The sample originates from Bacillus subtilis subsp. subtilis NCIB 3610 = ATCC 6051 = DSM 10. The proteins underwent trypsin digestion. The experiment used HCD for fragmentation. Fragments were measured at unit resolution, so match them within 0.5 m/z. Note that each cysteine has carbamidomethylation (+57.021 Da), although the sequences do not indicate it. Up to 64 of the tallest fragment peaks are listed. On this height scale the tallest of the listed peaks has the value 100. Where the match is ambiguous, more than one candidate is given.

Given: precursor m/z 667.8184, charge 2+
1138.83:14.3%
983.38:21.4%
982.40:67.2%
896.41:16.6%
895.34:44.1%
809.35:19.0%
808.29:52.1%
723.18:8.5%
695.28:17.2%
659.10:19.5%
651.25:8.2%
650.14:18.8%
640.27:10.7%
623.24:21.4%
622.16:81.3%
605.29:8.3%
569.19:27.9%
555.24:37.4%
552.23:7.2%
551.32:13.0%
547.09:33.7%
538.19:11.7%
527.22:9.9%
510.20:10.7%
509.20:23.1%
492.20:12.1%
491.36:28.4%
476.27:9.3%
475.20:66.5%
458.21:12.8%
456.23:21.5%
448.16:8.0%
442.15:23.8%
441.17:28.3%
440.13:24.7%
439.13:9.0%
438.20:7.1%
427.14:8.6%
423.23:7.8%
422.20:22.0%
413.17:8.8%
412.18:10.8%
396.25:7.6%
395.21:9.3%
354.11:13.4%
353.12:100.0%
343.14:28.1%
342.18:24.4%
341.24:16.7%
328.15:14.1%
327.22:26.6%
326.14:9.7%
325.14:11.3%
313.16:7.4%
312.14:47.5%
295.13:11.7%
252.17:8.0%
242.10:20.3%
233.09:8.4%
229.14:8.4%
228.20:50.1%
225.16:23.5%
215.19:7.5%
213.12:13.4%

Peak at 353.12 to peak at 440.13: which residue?
The residue mass of serine (S) is 87.03, which matches the gap of 87.01.

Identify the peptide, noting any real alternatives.
(pyro)-QLQSSWFYHR - 99%

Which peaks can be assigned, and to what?
225.16 b(2), 295.13 y(2)-NH3, 312.14 y(2), 325.14 a(3), 353.12 b(3), 354.11 b(3) isotope, 412.18 a(4), 422.20 b(4)-H2O, 440.13 b(4), 448.16 y(6)++, 475.20 y(3), 476.27 y(3) isotope, 509.20 b(5)-H2O, 527.22 b(5), 622.16 y(4), 623.24 y(4) isotope, 695.28 b(6)-H2O, 808.29 y(5), 809.35 y(5) isotope, 895.34 y(6), 896.41 y(6) isotope, 982.40 y(7), 983.38 y(7) isotope

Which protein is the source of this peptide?
Histidinol dehydrogenase (hisD, O34651), residues 95 to 104.

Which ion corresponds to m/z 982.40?
You are looking at y(7) at m/z 982.40, which corresponds to the last 7 residues (SSWFYHR), charge 1+.